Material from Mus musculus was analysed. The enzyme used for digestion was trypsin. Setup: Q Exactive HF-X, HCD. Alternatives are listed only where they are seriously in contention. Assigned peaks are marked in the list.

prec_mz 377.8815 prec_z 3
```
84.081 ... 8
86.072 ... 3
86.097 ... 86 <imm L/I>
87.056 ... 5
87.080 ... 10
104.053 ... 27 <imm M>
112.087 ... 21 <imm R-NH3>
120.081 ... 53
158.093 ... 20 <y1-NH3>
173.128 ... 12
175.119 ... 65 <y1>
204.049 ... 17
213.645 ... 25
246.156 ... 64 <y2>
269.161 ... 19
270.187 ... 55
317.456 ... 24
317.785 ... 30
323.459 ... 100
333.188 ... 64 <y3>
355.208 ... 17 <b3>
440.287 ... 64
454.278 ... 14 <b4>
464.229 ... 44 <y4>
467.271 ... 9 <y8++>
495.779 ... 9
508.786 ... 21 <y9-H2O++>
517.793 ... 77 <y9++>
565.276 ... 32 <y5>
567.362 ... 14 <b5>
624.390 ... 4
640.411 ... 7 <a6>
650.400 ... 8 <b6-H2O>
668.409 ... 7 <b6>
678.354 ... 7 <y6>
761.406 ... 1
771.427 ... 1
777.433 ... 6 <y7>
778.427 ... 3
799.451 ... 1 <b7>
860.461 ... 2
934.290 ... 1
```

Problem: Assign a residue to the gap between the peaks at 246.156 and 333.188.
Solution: A difference of 87.032 is observed; it matches serine (S), residue mass 87.032.

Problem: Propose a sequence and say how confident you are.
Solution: PTRVLTMSAR [99%]